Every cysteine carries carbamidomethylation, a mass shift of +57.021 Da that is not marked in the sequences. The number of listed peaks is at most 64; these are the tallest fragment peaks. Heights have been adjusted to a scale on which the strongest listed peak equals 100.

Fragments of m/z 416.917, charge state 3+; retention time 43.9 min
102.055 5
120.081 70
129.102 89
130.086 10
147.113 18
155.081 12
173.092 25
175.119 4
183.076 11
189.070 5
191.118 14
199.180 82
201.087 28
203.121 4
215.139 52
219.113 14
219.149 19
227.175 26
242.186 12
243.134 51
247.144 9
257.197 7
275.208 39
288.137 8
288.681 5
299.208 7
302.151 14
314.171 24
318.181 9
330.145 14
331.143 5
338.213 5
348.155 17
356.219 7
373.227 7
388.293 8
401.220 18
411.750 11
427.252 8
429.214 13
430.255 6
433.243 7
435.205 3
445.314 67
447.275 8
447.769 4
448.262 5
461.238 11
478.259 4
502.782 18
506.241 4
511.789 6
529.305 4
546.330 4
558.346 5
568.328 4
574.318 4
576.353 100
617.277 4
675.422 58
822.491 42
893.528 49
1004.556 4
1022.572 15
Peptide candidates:
  ILEAFVMGLKK: near certain
PTMs: none
Formula: C59H101N13O14S
Calculated mass: 1247.7312 Da
Share of listed intensity explained: 92%
Marked peaks: [(102.055, "Imm-E"), (120.081, "Imm-F"), (129.102, "y1-H2O+"), (130.086, "y1-NH3+"), (147.113, "y1+"), (173.092, "internal-EA-CO"), (183.076, "internal-EA-H2O"), (189.070, "internal-MG"), (191.118, "internal-AF-CO"), (199.180, "a2+"), (201.087, "internal-EA"), (215.139, "internal-LE-CO"), (219.113, "internal-AF"), (219.149, "internal-FV-CO"), (227.175, "b2+"), (242.186, "internal-LK"), (243.134, "internal-LE"), (247.144, "internal-FV"), (257.197, "y2-H2O+"), (275.208, "y2+"), (288.137, "internal-VMG"), (288.681, "y5++"), (299.208, "internal-GLK"), (302.151, "internal-MGL"), (314.171, "internal-LEA"), (318.181, "internal-AFV"), (330.145, "internal-EAF-H2O"), (338.213, "y6++"), (348.155, "internal-EAF"), (356.219, "b3+"), (388.293, "y3+"), (401.220, "internal-VMGL"), (411.750, "y7++"), (427.252, "b4+"), (435.205, "internal-FVMG"), (445.314, "y4+"), (461.238, "internal-LEAF"), (502.782, "y9-H2O++"), (511.789, "y9++"), (546.330, "a5+"), (568.328, "y10++"), (574.318, "b5+"), (576.353, "y5+"), (675.422, "y6+"), (822.491, "y7+"), (893.528, "y8+"), (1004.556, "y9-H2O+"), (1022.572, "y9+")]

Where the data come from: Sample details: run type: standard. The peptide ions were fragmented by HCD. Material: synthetic peptides.